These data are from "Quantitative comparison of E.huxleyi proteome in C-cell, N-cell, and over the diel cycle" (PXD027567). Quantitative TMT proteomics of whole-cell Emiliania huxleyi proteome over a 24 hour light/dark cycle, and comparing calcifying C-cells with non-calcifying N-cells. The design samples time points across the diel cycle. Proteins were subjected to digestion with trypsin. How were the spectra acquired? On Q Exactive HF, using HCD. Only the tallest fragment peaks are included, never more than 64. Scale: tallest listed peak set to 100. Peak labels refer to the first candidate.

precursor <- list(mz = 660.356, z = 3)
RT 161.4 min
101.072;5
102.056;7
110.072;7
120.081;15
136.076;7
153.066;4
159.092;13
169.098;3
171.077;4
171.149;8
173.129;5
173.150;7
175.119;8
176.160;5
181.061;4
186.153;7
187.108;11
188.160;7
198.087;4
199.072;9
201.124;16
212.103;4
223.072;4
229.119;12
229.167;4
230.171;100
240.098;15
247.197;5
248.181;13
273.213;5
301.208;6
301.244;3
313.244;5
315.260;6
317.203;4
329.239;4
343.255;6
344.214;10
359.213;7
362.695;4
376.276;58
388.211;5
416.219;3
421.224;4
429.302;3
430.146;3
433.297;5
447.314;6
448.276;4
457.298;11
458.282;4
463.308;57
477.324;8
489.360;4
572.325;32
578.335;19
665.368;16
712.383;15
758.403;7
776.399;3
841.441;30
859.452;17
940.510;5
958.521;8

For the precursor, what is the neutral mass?
Applying (m/z − 1.00728) × 3 yields 1978.046 Da.

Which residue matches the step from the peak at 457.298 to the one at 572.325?
Here the gap is 115.027, a match for aspartate (D) with its residue mass of 115.027.

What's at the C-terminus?
Lysine (K)

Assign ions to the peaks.
376.276 (y1) | 463.308 (y2) | 578.335 (y3) | 665.368 (y4) | 344.214 (b1) | 457.298 (b2) | 572.325 (b3) | 758.403 (b4) | 859.452 (b5) | 958.521 (b6) | 776.399 (y5-NH3) | 388.211 (y5-H2O 2+) | 841.441 (b5-H2O) | 940.510 (b6-H2O) | 429.302 (a2) | 173.129 (TV-CO internal) | 201.124 (TV internal) | 229.119 (LD internal) | 101.072 (immonium Q) | 102.056 (immonium E) | 159.092 (immonium W) | 230.171 (intact tag)

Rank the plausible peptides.
[+229.1629]-NLDWTVVEQSDSK[+229.1629]
Confidence: high, 99%
Could also be: none found

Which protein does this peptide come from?
glucose-6-phosphate 1-epimerase (EHUX00137_LOCUS31545, A0A6V2TXV1), residues 113 to 125 (other genes whose proteins hold it: 2).